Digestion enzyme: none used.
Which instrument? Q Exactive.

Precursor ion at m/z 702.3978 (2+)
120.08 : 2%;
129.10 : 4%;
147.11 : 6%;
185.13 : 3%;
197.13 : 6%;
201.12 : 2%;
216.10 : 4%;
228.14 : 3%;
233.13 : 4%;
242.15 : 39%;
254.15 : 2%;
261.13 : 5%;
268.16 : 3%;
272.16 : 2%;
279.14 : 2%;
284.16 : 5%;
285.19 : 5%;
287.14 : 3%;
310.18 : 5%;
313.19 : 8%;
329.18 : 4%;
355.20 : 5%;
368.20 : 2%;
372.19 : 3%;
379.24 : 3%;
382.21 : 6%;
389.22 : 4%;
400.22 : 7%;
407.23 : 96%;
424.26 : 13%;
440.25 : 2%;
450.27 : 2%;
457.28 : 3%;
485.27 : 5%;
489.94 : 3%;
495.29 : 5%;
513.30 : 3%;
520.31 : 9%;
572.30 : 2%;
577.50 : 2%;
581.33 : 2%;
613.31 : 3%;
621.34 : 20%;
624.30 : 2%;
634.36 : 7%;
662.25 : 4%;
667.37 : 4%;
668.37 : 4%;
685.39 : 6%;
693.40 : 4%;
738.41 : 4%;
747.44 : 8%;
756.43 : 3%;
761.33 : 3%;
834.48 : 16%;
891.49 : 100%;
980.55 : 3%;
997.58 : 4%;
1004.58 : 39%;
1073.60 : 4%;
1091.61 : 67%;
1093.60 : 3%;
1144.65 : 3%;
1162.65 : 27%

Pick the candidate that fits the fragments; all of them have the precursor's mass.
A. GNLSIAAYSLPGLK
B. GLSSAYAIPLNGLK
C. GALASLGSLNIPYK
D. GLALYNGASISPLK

C, i.e. GALASLGSLNIPYK. Count of matched b and y ions: 3 for A, 1 for B, 16 for C and 3 for D.

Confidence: 0.99
Marked peaks:
y(1)-H2O 129.10
y(1) 147.11
AL internal 185.13
SL internal 201.12
LN internal 228.14
PY-CO internal 233.13
b(3) 242.15
LAS-H2O internal 254.15
PY internal 261.13
LAS internal 272.16
a(4) 285.19
y(2) 310.18
b(4) 313.19
ASLG internal 329.18
GSLN internal 372.19
b(5)-H2O 382.21
y(3)-H2O 389.22
b(5) 400.22
y(3) 407.23
b(6)-H2O 495.29
b(6) 513.30
y(4) 520.31
y(5) 634.36
y(6) 747.44
y(7) 834.48
y(8) 891.49
b(11) 997.58
y(9) 1004.58
y(10)-H2O 1073.60
y(10) 1091.61
y(11) 1162.65